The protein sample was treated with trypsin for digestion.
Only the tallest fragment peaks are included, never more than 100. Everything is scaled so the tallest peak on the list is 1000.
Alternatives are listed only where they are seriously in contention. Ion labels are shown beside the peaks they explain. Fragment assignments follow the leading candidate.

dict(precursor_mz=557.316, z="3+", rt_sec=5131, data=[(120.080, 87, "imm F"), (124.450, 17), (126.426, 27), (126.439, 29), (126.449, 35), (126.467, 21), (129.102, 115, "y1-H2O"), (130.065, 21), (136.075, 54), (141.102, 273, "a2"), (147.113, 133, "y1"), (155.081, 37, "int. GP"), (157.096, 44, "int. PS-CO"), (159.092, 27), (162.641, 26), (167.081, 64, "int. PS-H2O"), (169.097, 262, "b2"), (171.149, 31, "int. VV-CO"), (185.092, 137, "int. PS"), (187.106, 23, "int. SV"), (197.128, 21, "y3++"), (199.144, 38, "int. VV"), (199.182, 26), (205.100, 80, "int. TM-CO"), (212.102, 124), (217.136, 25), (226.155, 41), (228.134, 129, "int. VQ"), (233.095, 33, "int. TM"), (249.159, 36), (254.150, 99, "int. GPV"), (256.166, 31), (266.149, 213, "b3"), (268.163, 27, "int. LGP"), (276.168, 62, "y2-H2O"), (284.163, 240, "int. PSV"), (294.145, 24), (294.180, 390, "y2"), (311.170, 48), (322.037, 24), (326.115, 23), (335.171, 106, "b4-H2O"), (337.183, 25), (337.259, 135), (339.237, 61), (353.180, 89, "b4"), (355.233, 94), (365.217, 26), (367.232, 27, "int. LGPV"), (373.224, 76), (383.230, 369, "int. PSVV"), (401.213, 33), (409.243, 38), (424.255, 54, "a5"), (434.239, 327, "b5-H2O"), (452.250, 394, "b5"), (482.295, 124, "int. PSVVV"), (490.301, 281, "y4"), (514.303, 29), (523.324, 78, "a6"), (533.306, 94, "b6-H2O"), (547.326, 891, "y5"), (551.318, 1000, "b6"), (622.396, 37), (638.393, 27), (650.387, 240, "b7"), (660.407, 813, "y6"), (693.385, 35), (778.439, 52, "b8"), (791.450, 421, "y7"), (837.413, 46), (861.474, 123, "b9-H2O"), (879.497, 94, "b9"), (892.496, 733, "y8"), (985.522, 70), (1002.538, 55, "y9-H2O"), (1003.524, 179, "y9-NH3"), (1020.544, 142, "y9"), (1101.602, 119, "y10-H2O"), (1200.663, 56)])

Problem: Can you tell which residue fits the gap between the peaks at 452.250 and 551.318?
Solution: Delta = 99.068; match: valine (V) (residue mass 99.068).

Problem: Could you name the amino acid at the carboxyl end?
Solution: K (lysine).

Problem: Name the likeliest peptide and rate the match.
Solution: PAPSVVVQTMLGPVFK (prob. 0.99)